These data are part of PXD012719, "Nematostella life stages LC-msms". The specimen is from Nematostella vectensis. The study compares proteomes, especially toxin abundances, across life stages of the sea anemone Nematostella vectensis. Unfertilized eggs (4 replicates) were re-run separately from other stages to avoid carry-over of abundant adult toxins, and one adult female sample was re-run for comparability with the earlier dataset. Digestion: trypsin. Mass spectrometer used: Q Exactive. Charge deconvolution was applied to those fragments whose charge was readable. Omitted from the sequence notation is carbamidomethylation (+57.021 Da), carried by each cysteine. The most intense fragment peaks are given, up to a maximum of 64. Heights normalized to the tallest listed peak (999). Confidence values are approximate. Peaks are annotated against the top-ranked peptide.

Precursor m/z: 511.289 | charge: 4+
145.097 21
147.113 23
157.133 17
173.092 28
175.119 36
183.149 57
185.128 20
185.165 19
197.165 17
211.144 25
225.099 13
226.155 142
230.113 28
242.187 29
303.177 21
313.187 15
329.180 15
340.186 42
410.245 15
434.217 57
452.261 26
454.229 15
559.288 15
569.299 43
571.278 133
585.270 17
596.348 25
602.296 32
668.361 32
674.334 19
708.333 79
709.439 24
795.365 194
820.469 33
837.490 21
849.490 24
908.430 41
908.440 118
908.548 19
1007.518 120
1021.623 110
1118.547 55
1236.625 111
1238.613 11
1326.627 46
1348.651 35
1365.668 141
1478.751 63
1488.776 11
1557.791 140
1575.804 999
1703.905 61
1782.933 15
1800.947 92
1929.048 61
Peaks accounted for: 175.12 = y1, 303.18 = y2, 434.22 = y3, 571.28 = y4, 708.33 = y5, 795.37 = y6, 1007.52 = y8, 1236.63 = y10, 1365.67 = y11, 1478.75 = y12, 1575.80 = y13, 1703.91 = y14, 1800.95 = y15, 1929.05 = y16, 242.19 = b2, 1118.55 = y9-NH3, 559.29 = y9-H2O++, 1348.65 = y11-NH3, 674.33 = y11-H2O++, 1557.79 = y13-H2O, 1782.93 = y15-H2O, 183.15 = internal-PI-CO, 211.14 = internal-PI, 225.10 = internal-SH, 226.16 = internal-KP, 230.11 = internal-TQ, 329.18 = internal-TQV, 340.19 = internal-PIE, 668.36 = internal-PIETQV
Assignment: IKPKPIETQVISHHMQR, 99%
Modifications: none
Matched intensity: 78%
Precursor neutral mass: 2041.127 Da
Order taken from the database: T8-Q9, V10-I11